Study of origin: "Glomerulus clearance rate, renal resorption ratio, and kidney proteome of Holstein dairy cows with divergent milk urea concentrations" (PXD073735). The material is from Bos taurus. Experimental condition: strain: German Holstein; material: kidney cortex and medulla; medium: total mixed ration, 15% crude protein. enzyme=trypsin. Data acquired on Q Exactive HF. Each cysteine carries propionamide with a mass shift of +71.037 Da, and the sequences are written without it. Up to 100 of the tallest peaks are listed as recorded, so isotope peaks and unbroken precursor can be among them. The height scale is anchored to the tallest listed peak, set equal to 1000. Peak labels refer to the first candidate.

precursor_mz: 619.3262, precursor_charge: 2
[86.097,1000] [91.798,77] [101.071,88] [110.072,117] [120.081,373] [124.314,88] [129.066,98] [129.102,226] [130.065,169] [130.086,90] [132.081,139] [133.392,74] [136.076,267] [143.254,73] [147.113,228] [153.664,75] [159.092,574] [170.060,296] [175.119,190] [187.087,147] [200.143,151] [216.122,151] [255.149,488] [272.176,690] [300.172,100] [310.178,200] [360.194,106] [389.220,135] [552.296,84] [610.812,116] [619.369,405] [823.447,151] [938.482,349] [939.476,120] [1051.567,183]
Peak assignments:
147.113  y1+
310.178  y2+
552.296  y4+
823.447  y7+
938.482  y8+
1051.567  y9+
300.172  b2+
129.102  y1-H2O+
130.086  y1-NH3+
272.176  a2+
610.812  prec-NH3++
86.097  imm(L/I)
136.076  imm(Y)
159.092  imm(W)
ID: WLDGTLLEYK
Estimated confidence: firm, 99%
Mods: none
Formula: C59H88N12O17
Theoretical neutral mass: 1236.6390 Da
Share of listed intensity explained: 54%
Backbone bonds with an ion: 6 of 9
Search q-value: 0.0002
Protein's organism: Bos taurus
Measured neutral mass: 1236.638 Da
Order not fixed by the main ion series: G4-L6, L7-E8